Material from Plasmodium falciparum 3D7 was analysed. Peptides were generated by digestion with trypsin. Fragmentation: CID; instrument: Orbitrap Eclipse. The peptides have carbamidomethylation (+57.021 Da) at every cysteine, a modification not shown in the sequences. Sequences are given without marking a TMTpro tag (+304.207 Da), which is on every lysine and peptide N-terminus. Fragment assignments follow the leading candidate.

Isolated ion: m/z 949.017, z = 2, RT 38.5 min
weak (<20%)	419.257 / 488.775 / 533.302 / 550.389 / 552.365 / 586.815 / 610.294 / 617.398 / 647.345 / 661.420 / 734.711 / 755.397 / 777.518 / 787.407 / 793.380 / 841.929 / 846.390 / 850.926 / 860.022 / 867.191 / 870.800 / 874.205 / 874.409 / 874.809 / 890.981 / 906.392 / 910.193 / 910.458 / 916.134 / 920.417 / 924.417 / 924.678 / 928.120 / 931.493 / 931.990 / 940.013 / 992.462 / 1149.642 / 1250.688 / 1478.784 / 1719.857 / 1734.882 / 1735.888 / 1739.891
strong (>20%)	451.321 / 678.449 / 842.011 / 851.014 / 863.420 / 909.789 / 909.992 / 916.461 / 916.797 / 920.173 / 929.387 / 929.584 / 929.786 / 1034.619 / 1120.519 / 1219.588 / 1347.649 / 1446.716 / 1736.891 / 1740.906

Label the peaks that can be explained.
419.257 -> b1; 451.321 -> y1; 533.302 -> b2; 550.389 -> y2; 647.345 -> b3; 661.420 -> y3-NH3; 678.449 -> y3; 777.518 -> y4; 846.390 -> b5-NH3; 863.420 -> b5; 940.013 -> prec-H2O++; 992.462 -> b6; 1034.619 -> y6; 1120.519 -> b7; 1149.642 -> y7; 1219.588 -> b8; 1250.688 -> y8; 1347.649 -> b9; 1446.716 -> b10; 1478.784 -> y10

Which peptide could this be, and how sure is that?
NNNTDEQVQVK [secure, 99%]

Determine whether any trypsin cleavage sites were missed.
It has none.

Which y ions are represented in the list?
y1, y2, y3, y4, y6, y7, y8 and y10.